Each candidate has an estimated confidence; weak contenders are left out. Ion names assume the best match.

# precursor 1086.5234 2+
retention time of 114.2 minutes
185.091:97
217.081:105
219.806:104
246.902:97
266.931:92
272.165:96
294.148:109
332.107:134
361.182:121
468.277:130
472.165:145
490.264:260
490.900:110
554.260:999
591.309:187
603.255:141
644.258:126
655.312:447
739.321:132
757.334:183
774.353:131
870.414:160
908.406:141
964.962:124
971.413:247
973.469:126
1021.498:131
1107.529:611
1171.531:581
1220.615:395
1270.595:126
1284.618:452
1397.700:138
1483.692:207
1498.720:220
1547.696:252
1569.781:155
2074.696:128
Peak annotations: 217.081 (int SE), 294.148 (y2), 332.107 (int SED), 490.264 (y4-CH4SO), 554.260 (y4), 591.309 (y5-CH4SO), 603.255 (b6), 655.312 (y5), 757.334 (b8-H2O), 870.414 (b9-H2O), 971.413 (y8), 1107.529 (y10-CH4SO), 1171.531 (y10), 1220.615 (y11-CH4SO), 1284.618 (y11), 1397.700 (y12), 1569.781 (y14)
Possible peptides:
  LSEDSAATLLSINSDTPYM[+15.9949]K, fairly high, 90%
Mods: oxidation on M19
Monoisotopic mass: 2171.0304 Da
Mass error: +0.9 ppm
Protein: GATOR2 complex protein MIOS (Mios, Q8VE19)
Position in protein: 45-64
Observed mass: 2171.032 Da

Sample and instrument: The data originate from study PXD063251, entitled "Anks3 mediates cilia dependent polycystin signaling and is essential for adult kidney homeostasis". Material from Mus musculus was analysed. Sample details: strain: Pkd1 flox/flox; Pax8rtTA; TetOCre; material: primary kidney cell culture; extract: anti-Anks3 immunoprecipitate, 75 kDa gel band. Proteolysis was carried out with trypsin. Data acquired on Q Exactive Plus.